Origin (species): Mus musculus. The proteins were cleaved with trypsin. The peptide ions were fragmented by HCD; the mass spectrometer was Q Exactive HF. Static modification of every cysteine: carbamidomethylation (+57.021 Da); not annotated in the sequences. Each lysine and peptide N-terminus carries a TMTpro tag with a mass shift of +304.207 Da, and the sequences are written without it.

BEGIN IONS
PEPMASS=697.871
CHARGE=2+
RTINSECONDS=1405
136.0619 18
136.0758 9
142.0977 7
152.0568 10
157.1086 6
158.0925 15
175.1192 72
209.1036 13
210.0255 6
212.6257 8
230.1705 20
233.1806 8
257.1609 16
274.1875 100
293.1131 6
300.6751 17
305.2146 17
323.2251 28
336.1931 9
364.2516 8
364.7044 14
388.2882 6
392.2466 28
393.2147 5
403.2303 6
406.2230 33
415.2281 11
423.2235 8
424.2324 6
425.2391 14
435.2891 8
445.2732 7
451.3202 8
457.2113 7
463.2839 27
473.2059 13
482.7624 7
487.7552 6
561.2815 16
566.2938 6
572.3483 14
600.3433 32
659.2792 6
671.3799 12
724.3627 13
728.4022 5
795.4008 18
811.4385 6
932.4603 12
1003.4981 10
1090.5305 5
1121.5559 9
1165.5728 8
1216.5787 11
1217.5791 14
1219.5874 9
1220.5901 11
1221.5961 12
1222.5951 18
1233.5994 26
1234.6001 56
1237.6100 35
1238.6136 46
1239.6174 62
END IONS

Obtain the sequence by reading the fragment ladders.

The uncharged mass of the precursor at m/z 697.871 (2+) is 1393.727 Da.

y ladder, read from the C-terminal end, beginning with water plus a proton (19.018):
y1 175.1192: +156.1014 = R
y2 274.1875: +99.0683 = V
y3 403.2303: +129.0428 = E
y4 566.2938: +163.0635 = Y
y6 724.3627: +158.0689 = a gap (could be A + S, or G + T, in either order)
y7 795.4008: +71.0381 = A
y8 932.4603: +137.0595 = H
y9 1003.4981: +71.0378 = A
Subtracting the last y ion from MH+: 391.24 = S with the terminal +304.21

Take a proton (1.007) as the start and read the b series from the N-terminus:
b1 392.2466: +391.2393 = S with the terminal +304.21
b2 463.2839: +71.0373 = A
b3 600.3433: +137.0594 = H
b4 671.3799: +71.0366 = A
b5 728.4022: +57.0223 = G
b? 1121.5559: +393.1537 = a stretch of undetermined residues
Taking water and the last b ion from MH+ leaves 255.17 = a gap (could be R + V, in either order)

Between the cleavages of b 728.4022 and y 566.2938, by the precursor mass: 101.05 = T

Matched peptide: SAHAGTYEVR. Calculated mass: 1393.727 Da.

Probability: 99%
Identified fragments: 136.0758: immonium Y, 157.1086: y1-18, 158.0925: y1-17, 175.1192: y1, 209.1036: int. AH, 257.1609: y2-17, 274.1875: y2, 293.1131: int. YE, 305.2146: cleaved tag, 364.2516: a1, 364.7044: b5(2+), 392.2466: b1, 403.2303: y3, 406.2230: b6-18(2+), 415.2281: b6(2+), 435.2891: a2, 445.2732: b2-18, 463.2839: b2, 487.7552: b7-18(2+), 561.2815: b8(2+), 566.2938: y4, 572.3483: a3, 600.3433: b3, 671.3799: b4, 724.3627: y6, 728.4022: b5, 795.4008: y7, 811.4385: b6-18, 932.4603: y8, 1003.4981: y9, 1121.5559: b8